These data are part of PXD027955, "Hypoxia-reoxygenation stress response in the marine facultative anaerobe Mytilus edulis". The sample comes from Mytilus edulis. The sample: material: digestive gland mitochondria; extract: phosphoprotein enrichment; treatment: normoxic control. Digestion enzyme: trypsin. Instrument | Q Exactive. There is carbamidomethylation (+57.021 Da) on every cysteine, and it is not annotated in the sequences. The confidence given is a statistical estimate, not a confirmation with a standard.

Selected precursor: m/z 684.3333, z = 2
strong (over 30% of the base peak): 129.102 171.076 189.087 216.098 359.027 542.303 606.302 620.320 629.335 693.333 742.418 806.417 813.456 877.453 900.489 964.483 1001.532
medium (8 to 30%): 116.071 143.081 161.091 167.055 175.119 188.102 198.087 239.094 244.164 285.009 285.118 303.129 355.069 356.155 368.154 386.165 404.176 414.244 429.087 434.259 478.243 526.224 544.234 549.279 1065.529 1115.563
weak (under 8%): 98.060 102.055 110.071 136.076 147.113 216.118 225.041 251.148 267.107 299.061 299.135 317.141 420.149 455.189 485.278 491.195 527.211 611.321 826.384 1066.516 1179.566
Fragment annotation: y1 at 175.119 | y4 at 478.243 | y5 at 549.279 | y6 at 606.302 | y7 at 693.333 | y8 at 806.417 | y9 at 877.453 | y10 at 964.483 | y11 at 1065.529 | y12 at 1179.566 | b2 at 189.087 | b3 at 303.129 | b4 at 404.176 | y4-CH4SO at 414.244 | y6-CH4SO at 542.303 | y7-CH4SO at 629.335 | y8-CH4SO at 742.418 | y9-CH4SO at 813.456 | y10-CH4SO at 900.489 | y11-CH4SO at 1001.532 | b2-H2O at 171.076 | b3-H2O at 285.118 | b4-H2O at 386.165 | b6-H2O at 544.234 | a2 at 161.091 | int(SGA-H2O) at 198.087 | int(SGA) at 216.098
Interpretation: STNTSALSGAGVM[+15.9949]R, probability 99%
Mods: oxidation on M13
Elemental formula: C53H94N18O22S
Precursor mass error: +0.7 ppm
Intensity explained: 71%
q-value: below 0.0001
Measured neutral mass: 1366.652 Da